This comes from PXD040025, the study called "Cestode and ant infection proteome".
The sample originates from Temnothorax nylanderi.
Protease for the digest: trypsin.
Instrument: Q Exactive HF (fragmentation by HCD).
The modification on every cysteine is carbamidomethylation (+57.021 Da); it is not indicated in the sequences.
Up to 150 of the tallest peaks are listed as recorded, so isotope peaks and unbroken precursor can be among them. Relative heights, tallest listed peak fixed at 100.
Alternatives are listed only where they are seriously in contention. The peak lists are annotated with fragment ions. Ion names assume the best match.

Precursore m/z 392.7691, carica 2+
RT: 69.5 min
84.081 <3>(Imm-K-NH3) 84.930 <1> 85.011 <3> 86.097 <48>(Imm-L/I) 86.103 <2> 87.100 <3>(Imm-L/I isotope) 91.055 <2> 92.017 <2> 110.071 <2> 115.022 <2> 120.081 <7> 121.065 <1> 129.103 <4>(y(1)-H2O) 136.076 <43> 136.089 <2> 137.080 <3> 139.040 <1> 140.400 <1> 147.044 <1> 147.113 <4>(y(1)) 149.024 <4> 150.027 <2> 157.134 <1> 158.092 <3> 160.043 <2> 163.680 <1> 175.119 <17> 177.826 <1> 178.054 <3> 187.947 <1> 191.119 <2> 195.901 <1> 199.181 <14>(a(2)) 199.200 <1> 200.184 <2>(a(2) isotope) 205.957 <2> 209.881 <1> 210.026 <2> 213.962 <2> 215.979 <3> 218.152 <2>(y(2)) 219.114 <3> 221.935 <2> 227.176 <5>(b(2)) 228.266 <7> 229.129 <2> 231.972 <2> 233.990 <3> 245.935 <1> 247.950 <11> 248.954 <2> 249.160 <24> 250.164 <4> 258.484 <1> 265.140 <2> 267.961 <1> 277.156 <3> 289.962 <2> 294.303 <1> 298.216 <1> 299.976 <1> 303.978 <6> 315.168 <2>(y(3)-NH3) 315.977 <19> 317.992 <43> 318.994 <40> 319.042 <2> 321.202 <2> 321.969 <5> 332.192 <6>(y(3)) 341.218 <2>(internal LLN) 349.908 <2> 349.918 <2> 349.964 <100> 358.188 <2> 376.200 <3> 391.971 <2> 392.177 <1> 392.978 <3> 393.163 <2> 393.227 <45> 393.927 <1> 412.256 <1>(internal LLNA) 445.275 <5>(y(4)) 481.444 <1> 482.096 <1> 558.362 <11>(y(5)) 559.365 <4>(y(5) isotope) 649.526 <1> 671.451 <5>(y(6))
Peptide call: LLLLNAK
Match confidence: 98%
Modifications: none
Monoisotopic mass: 783.5218 Da
Intensity explained: 20%
Bond coverage: 6 of 6
Stretches of unproven order: none